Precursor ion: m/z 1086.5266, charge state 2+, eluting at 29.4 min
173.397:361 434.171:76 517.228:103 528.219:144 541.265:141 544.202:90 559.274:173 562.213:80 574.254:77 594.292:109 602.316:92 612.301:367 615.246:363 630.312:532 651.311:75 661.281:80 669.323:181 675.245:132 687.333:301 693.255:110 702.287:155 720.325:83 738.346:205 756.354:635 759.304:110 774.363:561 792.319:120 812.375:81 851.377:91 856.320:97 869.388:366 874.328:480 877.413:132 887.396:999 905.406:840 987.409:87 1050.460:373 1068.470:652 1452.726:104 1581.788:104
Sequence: GEGFTVESTGDADKGYVLQAK (confidence 0.60); alternatively another sequence or form (confidence 0.40)
Precursor neutral mass: 2171.039 Da
Fragment assignments:
720.325: b7+
905.406: b18-NH3++
1452.726: y14+
1581.788: y15+

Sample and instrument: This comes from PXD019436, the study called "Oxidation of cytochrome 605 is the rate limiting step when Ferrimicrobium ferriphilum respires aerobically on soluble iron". The sample was obtained from Ferrimicrobium acidiphilum DSM 19497. Recorded for this sample: run type: fraction series; strain: DSM 19497; material: cells; fraction: basic reverse phase fraction 06. For digestion, trypsin was used. Instrument: Orbitrap Fusion; fragmentation: HCD.